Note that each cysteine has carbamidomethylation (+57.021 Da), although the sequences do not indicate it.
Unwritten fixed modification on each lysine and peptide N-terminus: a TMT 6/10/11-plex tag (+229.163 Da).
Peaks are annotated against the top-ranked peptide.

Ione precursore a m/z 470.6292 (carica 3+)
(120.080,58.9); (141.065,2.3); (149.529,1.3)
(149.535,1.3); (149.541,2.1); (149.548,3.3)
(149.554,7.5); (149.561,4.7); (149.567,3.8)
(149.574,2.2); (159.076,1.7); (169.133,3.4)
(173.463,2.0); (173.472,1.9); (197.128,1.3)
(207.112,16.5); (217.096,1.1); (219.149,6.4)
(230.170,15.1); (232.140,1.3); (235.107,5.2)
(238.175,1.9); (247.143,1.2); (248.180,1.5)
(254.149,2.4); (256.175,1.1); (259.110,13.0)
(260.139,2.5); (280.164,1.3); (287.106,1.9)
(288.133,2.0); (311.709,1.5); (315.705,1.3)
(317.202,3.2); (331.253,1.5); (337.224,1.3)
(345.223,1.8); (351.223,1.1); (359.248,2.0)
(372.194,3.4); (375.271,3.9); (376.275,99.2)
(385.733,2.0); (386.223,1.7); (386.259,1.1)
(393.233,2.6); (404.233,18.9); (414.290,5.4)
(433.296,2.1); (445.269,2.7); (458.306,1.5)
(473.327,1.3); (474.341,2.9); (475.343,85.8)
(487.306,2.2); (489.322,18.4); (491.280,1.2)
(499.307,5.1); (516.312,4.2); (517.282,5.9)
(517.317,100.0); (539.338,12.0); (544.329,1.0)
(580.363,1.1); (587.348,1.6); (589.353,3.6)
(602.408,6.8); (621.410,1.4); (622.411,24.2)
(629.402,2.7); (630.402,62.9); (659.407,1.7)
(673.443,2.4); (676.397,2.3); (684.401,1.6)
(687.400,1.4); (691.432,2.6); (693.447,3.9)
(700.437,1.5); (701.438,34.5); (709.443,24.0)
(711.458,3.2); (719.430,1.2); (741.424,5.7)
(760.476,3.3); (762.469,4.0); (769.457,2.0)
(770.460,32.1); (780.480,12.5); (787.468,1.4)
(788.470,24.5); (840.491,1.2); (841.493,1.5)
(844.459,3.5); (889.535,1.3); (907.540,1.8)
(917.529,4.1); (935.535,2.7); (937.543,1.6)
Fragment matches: 376.275 = y1, 475.343 = y2, 238.175 = y2++, 622.411 = y3, 311.709 = y3++, 709.443 = y4, 780.480 = y5, 317.202 = b1, 404.233 = b2, 517.317 = b3, 630.402 = b4, 701.438 = b5, 788.470 = b6, 935.535 = b7, 359.248 = y1-NH3, 691.432 = y4-H2O, 762.469 = y5-H2O, 386.223 = b2-H2O, 499.307 = b3-H2O, 770.460 = b6-H2O, 917.529 = b7-H2O, 489.322 = a3, 602.408 = a4, 673.443 = a5, 760.476 = a6, 907.540 = a7, 141.065 = int AS-H2O, 159.076 = int AS, 207.112 = int SF-CO, 217.096 = int SF-H2O, 219.149 = int FV-CO, 235.107 = int SF, 247.143 = int FV, 120.080 = imm F, 230.170 = tag ion
Matches: {"SSLIASFVK": "99%"}
Mods: only the fixed ones
Monoisotopic mass: 1408.8695 Da
Precursor error: -2.7 ppm
Share of listed intensity explained: 80%
Protein: Mitochondrial Rho GTPase (CTHT_0043990, G0S8Z5)
Location: 19-27
Order not shown by the fragments: none

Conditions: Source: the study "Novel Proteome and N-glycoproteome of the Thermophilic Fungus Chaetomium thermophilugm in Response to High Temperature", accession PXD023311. Sample source (organism): Thermochaetoides thermophila. The study asks how the thermophilic fungus Chaetomium thermophilum adapts to high temperature. Mycelia grown for 3 days at the minimum, optimum and maximum growth temperatures (30, 50 and 55 °C) were compared by TMT-labelled quantitative proteomics and HILIC-enriched N-glycoproteomics. Conditions of this sample: strain: CGMCC 3.17990; material: mycelium; medium: CCM medium; time: 3 days growth; temperature: 30, 50 and 55 °C mixed in one TMT set; fraction: 15. The protein sample was treated with trypsin for digestion. The measurements used Q Exactive Plus as the mass spectrometer and HCD for fragmentation.